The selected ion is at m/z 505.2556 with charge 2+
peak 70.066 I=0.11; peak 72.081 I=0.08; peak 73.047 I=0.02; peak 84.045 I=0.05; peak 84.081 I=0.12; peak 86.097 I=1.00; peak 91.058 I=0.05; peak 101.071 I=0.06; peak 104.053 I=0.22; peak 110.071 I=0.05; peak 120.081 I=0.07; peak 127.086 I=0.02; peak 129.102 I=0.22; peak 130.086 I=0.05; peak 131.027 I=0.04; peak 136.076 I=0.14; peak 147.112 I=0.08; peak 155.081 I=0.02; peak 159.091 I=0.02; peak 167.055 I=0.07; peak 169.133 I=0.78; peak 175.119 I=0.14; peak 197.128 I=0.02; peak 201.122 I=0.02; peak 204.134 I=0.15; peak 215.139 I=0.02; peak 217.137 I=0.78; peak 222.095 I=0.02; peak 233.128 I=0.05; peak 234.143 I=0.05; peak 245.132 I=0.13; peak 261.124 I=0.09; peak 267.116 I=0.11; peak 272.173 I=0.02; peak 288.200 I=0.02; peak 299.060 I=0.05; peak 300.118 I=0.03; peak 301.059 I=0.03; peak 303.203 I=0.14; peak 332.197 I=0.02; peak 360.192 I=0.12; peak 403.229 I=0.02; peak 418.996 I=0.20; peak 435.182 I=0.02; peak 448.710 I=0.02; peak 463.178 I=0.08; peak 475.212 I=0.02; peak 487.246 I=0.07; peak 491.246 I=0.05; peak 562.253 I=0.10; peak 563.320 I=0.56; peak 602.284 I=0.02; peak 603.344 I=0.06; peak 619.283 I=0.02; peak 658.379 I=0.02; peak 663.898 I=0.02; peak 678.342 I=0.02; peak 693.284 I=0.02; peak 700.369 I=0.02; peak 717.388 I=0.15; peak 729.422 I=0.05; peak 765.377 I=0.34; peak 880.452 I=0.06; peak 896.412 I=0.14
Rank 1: IMSDPYVGK
Confidence in the match: 0.99
PTMs: none
Formula: C45H72N10O14S
Calculated mass: 1008.4950 Da
Cleavages seen: 7 of 8
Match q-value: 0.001
Taxon: Frankia alni
Neutral mass: 1008.497 Da
Stretches of unproven order: P5-Y6
What each peak is:
peak 70.066 I=0.11 = imm. P; peak 72.081 I=0.08 = imm. V; peak 73.047 I=0.02 = ?; peak 84.045 I=0.05 = ?; peak 84.081 I=0.12 = imm. K-NH3; peak 86.097 I=1.00 = imm. L/I; peak 91.058 I=0.05 = ?; peak 101.071 I=0.06 = ?; peak 104.053 I=0.22 = imm. M; peak 110.071 I=0.05 = ?; peak 120.081 I=0.07 = ?; peak 127.086 I=0.02 = ?; peak 129.102 I=0.22 = y1-H2O; peak 130.086 I=0.05 = y1-NH3; peak 131.027 I=0.04 = ?; peak 136.076 I=0.14 = imm. Y; peak 147.112 I=0.08 = y1; peak 155.081 I=0.02 = ?; peak 159.091 I=0.02 = ?; peak 167.055 I=0.07 = ?; peak 169.133 I=0.78 = ?; peak 175.119 I=0.14 = ?; peak 197.128 I=0.02 = ?; peak 201.122 I=0.02 = ?; peak 204.134 I=0.15 = y2; peak 215.139 I=0.02 = ?; peak 217.137 I=0.78 = a2; peak 222.095 I=0.02 = ?; peak 233.128 I=0.05 = internal PY-CO; peak 234.143 I=0.05 = ?; peak 245.132 I=0.13 = b2; peak 261.124 I=0.09 = internal PY; peak 267.116 I=0.11 = ?; peak 272.173 I=0.02 = ?; peak 288.200 I=0.02 = ?; peak 299.060 I=0.05 = ?; peak 300.118 I=0.03 = internal SDP; peak 301.059 I=0.03 = ?; peak 303.203 I=0.14 = y3; peak 332.197 I=0.02 = ?; peak 360.192 I=0.12 = internal PYV; peak 403.229 I=0.02 = ?; peak 418.996 I=0.20 = ?; peak 435.182 I=0.02 = ?; peak 448.710 I=0.02 = y8^2; peak 463.178 I=0.08 = internal SDPY; peak 475.212 I=0.02 = ?; peak 487.246 I=0.07 = ?; peak 491.246 I=0.05 = ?; peak 562.253 I=0.10 = ?; peak 563.320 I=0.56 = y5; peak 602.284 I=0.02 = ?; peak 603.344 I=0.06 = ?; peak 619.283 I=0.02 = ?; peak 658.379 I=0.02 = ?; peak 663.898 I=0.02 = ?; peak 678.342 I=0.02 = y6; peak 693.284 I=0.02 = ?; peak 700.369 I=0.02 = ?; peak 717.388 I=0.15 = ?; peak 729.422 I=0.05 = ?; peak 765.377 I=0.34 = y7; peak 880.452 I=0.06 = ?; peak 896.412 I=0.14 = y8

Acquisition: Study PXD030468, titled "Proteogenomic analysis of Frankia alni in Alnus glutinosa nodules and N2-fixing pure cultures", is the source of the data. Origin (species): Frankia alni. Proteogenomic comparison of the nitrogen-fixing actinobacterium Frankia alni in symbiosis (Alnus glutinosa root nodules, 21 days after inoculation) with nitrogen-replete pure cultures grown on propionate and ammonium. Proteins were quantified by spectral counting to find those more or less abundant in nodules. Sample details: strain: ACN14a. The proteins were cleaved with trypsin. Instrument of acquisition: Q Exactive HF.